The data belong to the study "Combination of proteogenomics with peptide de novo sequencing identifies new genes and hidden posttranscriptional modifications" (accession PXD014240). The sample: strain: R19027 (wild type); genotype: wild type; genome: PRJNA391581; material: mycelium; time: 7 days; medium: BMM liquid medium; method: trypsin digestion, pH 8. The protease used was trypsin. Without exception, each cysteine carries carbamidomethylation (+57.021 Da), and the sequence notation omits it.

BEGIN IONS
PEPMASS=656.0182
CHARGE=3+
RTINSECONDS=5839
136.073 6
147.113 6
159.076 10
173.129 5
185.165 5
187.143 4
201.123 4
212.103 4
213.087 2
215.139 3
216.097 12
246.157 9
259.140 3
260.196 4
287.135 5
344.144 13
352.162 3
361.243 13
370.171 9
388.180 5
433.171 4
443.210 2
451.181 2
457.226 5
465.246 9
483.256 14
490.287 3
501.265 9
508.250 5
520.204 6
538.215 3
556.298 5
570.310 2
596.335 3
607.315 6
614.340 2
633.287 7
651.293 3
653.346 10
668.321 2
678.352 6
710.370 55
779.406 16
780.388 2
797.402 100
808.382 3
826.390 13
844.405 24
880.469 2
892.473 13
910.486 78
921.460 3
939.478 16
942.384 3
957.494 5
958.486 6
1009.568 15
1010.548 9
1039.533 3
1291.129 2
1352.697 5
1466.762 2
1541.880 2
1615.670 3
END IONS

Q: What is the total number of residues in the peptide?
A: Length: 19 residues.

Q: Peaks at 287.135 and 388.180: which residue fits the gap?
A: For a gap of 101.045, the match is threonine (T), with residue mass 101.048.

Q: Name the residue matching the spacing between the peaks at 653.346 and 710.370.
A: Gap: 57.024 | Match: glycine (G) | Residue mass: 57.021

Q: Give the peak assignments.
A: 147.113 y1 | 260.196 y2 | 361.243 y3 | 490.287 y4 | 653.346 y5 | 710.370 y6 | 797.402 y7 | 910.486 y8 | 1009.568 y9 | 1352.697 y12 | 159.076 b2 | 216.097 b3 | 287.135 b4 | 388.180 b5 | 501.265 b6 | 614.340 b7 | 844.405 b9 | 957.494 b10 | 892.473 y8-H2O | 370.171 b5-H2O | 483.256 b6-H2O | 596.335 b7-H2O | 826.390 b9-H2O | 939.478 b10-H2O | 259.140 a4 | 173.129 int(LS-CO) | 187.143 int(TI-CO) | 201.123 int(LS) | 215.139 int(TI) | 344.144 int(IDD) | 443.210 int(DDLV) | 451.181 int(GYET) | 457.226 int(IIDD) | 136.073 immonium Y

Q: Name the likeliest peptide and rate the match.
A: SAGATIIDDLVLSGYETLK
Confidence in the match: near certain, 99%

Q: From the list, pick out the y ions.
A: y1, y2, y3, y4, y5, y6, y7, y8, y9 and y12.

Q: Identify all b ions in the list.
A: b2, b3, b4, b5, b6, b7, b9 and b10.

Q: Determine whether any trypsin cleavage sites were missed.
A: No site was missed.